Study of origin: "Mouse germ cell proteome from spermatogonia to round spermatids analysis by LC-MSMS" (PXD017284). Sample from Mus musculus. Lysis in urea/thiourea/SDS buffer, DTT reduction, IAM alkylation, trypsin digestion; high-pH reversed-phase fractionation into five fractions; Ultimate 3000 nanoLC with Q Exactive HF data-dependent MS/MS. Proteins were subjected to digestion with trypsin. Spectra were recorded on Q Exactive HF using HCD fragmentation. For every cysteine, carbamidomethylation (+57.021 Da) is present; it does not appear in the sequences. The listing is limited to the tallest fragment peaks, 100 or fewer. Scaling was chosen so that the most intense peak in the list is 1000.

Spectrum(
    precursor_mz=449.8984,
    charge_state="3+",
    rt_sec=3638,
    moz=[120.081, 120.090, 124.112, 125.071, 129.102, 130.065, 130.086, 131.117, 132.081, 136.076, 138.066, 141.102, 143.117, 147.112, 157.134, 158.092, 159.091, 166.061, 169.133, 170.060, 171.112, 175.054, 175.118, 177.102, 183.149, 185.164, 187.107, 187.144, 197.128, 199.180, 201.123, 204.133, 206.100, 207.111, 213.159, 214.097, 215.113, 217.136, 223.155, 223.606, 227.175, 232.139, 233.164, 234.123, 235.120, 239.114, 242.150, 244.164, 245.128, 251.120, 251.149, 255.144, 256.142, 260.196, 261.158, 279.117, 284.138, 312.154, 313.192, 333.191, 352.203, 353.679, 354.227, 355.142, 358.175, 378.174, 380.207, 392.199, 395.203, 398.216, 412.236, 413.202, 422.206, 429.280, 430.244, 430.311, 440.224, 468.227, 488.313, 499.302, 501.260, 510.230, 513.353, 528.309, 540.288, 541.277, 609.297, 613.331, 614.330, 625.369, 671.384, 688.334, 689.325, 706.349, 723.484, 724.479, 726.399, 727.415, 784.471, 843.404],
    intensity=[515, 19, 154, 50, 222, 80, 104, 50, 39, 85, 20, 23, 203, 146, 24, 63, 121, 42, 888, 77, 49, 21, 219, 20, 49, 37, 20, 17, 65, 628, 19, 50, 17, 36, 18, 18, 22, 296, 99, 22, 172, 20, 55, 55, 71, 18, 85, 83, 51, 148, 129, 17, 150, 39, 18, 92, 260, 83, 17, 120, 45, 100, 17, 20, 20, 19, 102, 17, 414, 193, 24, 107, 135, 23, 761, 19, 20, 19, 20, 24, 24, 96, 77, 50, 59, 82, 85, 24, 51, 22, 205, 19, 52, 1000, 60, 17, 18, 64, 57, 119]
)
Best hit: LMFLHPVDYGR
P(correct): 99%
Alternatives: -
Monoisotopic mass: 1346.6805 Da
Explained intensity: 35%
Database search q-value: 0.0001
Protein: Nonsense-mediated mRNA decay factor SMG5 (Smg5, Q6ZPY2)
Taxon: Mus musculus
Residues whose order the peaks leave open: L1-M2
Peaks accounted for:
  120.08 immonium F
  136.08 immonium Y
  158.09 y1-NH3
  175.12 y1
  215.11 y2-NH3
  217.14 a2
  232.14 y2
  245.13 b2
  312.15 int(PVD)
  353.68 y6^2+
  378.17 y3-NH3
  392.20 b3
  395.20 y3
  398.22 int(FLH)
  413.20 y7-H2O^2+
  422.21 y7^2+
  510.23 y4
  609.30 y5
  688.33 y6-H2O
  689.33 y6-NH3
  706.35 y6
  843.40 y7